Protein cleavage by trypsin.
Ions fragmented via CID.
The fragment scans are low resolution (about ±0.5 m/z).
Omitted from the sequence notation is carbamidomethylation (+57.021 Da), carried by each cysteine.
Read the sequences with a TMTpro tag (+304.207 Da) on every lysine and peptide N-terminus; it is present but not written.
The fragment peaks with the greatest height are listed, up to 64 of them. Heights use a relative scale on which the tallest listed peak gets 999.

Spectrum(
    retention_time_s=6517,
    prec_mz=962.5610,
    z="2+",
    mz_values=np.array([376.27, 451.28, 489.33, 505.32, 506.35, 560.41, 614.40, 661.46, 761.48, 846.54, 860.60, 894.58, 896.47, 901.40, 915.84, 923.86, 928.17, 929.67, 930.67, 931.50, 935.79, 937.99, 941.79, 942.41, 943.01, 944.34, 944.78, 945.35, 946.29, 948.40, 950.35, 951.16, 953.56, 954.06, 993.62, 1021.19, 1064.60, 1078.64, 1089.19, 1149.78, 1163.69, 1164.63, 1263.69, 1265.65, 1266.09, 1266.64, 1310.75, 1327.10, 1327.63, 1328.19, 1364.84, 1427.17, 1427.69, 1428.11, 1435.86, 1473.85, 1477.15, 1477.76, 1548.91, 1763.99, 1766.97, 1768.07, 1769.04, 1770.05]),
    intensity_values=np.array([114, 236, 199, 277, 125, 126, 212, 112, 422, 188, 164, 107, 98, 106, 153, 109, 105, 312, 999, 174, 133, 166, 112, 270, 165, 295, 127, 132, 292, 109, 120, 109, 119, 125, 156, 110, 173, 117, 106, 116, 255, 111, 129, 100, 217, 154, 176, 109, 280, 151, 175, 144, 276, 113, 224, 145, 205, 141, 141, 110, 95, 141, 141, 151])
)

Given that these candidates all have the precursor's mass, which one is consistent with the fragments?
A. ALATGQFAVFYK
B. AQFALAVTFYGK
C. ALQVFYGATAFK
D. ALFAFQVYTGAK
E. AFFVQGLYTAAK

The answer is A, ALATGQFAVFYK.

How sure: 99%
Assigned peaks:
376.27	b_1
451.28	y_1
489.33	b_2
560.41	b_3
614.40	y_2
661.46	b_4
761.48	y_3
846.54	b_6
860.60	y_4
953.56	prec-H2O^2
993.62	b_7
1064.60	b_8
1078.64	y_6
1163.69	b_9
1164.63	b_9 isotope
1263.69	y_8
1310.75	b_10
1364.84	y_9
1435.86	y_10
1473.85	b_11
1548.91	y_11